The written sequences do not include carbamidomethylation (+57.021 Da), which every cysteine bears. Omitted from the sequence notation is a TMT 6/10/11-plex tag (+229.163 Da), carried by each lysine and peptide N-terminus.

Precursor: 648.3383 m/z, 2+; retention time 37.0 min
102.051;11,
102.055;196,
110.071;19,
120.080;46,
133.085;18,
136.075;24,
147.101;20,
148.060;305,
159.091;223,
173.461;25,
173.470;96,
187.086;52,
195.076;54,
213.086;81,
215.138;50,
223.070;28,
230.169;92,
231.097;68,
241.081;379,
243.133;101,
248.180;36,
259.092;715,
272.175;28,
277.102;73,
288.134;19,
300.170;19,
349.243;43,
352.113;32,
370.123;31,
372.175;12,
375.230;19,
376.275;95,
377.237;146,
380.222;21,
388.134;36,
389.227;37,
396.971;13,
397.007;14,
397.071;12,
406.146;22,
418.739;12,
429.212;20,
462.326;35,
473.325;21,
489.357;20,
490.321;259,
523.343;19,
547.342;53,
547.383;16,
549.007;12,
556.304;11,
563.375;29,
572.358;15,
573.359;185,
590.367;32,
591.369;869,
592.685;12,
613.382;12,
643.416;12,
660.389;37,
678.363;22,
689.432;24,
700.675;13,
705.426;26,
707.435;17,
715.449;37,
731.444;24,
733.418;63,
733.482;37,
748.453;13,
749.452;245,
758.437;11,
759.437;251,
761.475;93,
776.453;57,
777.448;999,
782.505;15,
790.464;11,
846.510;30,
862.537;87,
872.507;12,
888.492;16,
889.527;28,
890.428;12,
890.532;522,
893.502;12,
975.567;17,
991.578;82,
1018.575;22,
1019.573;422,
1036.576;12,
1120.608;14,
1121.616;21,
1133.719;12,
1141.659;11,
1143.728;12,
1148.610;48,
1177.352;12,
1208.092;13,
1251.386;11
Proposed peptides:
#1 FLTWLEEQ(deam), 99%
Precursor error: -2.1 ppm
Matched intensity: 74%
Cleavages seen: 7 of 7
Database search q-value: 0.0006
Protein: Cytochrome c oxidase subunit 2 (CTHT_m000310, G1DJA1)
Residues the ladder does not order: none
Fragment matches: 102.055: E immonium, 120.080: F immonium, 148.060: y1, 159.091: W immonium, 215.138: int(LT), 230.169: whole tag, 243.133: int(LE), 259.092: y2-H2O, 272.175: int(WL-CO), 277.102: y2, 288.134: int(TW), 300.170: int(WL), 349.243: a1, 372.175: int(LEE), 377.237: b1, 388.134: y3-H2O, 406.146: y3, 429.212: int(WLE), 462.326: a2, 490.321: b2, 563.375: a3, 573.359: b3-H2O, 591.369: b3, 749.452: a4, 759.437: b4-H2O, 777.448: b4, 862.537: a5, 890.532: b5, 991.578: a6, 1019.573: b6, 1148.610: b7

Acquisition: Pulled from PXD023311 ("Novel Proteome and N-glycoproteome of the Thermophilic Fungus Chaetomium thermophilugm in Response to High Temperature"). The material is from Thermochaetoides thermophila. The digestion used trypsin. The fragmentation method was HCD, and the measurements were made on Q Exactive Plus.